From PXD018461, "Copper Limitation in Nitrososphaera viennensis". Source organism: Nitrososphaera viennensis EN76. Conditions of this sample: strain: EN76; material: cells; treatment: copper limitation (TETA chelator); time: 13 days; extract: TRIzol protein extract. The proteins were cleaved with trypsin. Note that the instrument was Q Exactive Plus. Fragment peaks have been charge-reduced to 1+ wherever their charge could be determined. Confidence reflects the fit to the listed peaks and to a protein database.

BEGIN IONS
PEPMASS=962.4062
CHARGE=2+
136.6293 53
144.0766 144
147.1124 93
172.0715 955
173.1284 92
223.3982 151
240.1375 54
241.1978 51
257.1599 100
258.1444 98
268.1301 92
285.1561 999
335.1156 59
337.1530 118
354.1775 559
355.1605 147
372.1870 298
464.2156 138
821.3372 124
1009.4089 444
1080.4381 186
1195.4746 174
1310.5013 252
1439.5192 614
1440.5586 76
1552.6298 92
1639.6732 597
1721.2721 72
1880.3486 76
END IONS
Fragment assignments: 147.1124 is y1 | 464.2156 is y4 | 821.3372 is y7 | 1009.4089 is y9 | 1080.4381 is y10 | 1195.4746 is y11 | 1310.5013 is y12 | 1439.5192 is y13 | 1552.6298 is y14 | 1639.6732 is y15 | 172.0715 is b2 | 285.1561 is b3 | 372.1870 is b4 | 258.1444 is y2-H2O | 268.1301 is b3-NH3 | 354.1775 is b4-H2O | 355.1605 is b4-NH3 | 144.0766 is a2 | 257.1599 is a3
Best hit: NGISIEDDAGMDQNGMEK (confidence 99%)
Mods: none | Chemical formula: C75H122N22O33S2 | Theoretical neutral mass: 1922.7986 Da | Intensity explained: 88% | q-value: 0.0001 | Source protein: Uncharacterized protein (NVIE_005330, A0A060HDC1) | Species: Nitrososphaera viennensis | Measured neutral mass: 1922.798 Da | Order not shown by the fragments: N1-G2, G10-M11, D12-N14, G15-E17